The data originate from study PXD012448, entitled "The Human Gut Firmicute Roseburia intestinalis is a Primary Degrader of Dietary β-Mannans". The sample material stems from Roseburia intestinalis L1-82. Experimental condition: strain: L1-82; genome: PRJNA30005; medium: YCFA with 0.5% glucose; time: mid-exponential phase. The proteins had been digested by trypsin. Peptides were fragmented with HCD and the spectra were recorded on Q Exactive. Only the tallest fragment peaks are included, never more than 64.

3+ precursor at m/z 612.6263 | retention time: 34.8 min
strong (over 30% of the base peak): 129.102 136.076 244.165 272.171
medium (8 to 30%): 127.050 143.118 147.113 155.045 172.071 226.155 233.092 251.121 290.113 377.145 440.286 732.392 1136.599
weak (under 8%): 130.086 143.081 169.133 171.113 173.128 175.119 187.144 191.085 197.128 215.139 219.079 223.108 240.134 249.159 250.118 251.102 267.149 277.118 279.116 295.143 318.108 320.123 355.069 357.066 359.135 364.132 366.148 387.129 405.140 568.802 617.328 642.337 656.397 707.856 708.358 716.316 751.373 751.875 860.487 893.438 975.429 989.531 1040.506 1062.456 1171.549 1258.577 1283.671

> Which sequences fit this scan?
GNYSMFFEKYEPVPK [high, 99%]

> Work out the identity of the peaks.
244.165 y2, 136.076 Y immonium, 129.102 y1-H2O, 172.071 b2, 226.155 y2-H2O, 155.045 b2-NH3, 147.113 y1, 440.286 y4, 233.092 internal-YS-H2O, 732.392 y6, 251.121 internal-MF-CO, 1136.599 y9, 642.337 y10^2, 989.531 y8, 568.802 y9^2, 860.487 y7, 751.875 y12^2 13C, 751.373 y12^2, 219.079 internal-SM, 169.133 internal-PV-CO, 130.086 y1-NH3, 405.140 b4-NH3, 267.149 internal-FF-CO, 708.358 y11^2 13C, 279.116 internal-MF, 223.108 internal-YS-CO, 707.856 y11^2, 318.108 b3-NH3, 191.085 internal-SM-CO, 197.128 internal-PV, 366.148 internal-SMF, 251.102 internal-YS, 1283.671 y10, 295.143 internal-FF, 277.118 internal-FE

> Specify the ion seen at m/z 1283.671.
What appears at m/z 1283.671 is y10, namely the last 10 residues (FFEKYEPVPK), charge 1+.

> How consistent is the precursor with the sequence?
Error -1.6 ppm vs. calculated m/z 612.6273.

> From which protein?
Elongation factor G (fusA_2, A0AAQ2UI20), residues 679 to 693 (not unique: other genes encoding it, 1).